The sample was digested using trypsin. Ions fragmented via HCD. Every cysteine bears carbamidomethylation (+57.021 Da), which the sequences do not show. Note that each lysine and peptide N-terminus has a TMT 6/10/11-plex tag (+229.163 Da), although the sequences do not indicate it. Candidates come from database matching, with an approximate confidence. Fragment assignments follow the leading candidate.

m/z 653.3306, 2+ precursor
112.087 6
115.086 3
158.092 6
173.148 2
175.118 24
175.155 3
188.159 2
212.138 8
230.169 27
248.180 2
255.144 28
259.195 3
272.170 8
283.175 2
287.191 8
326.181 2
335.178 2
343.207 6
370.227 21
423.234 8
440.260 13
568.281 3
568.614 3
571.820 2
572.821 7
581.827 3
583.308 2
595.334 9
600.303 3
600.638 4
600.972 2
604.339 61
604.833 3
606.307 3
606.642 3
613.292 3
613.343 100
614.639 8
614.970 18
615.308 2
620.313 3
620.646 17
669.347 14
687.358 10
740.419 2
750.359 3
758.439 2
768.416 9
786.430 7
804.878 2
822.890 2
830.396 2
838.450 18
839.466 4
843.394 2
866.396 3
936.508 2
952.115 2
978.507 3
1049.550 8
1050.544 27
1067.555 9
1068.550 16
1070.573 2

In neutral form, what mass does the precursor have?
1304.647 Da, from (m/z − 1.00728) × 2.

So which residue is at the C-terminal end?
R, that is, arginine.

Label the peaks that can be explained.
175.118 = y1 +R | 272.170 = y2 +P | 343.207 = y3 +A | 440.260 = y4 +P | 838.450 = y9 | 287.191 = b1 +G | 866.396 = b7 | 158.092 = y1-NH3 | 255.144 = y2-NH3 | 326.181 = y3-NH3 | 423.234 = y4-NH3 | 370.227 = b2-H3PO4 | 669.347 = b6-H3PO4 | 768.416 = b7-H3PO4 | 936.508 = b9-H3PO4 | 259.195 = a1 | 604.339 = parent-H3PO4++ | 112.087 = imm(R-NH3) | 230.169 = cleaved tag

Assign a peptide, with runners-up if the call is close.
GT(+79.97)GGANVPAPR - 0.99

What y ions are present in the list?
y1, y2, y3, y4 and y9.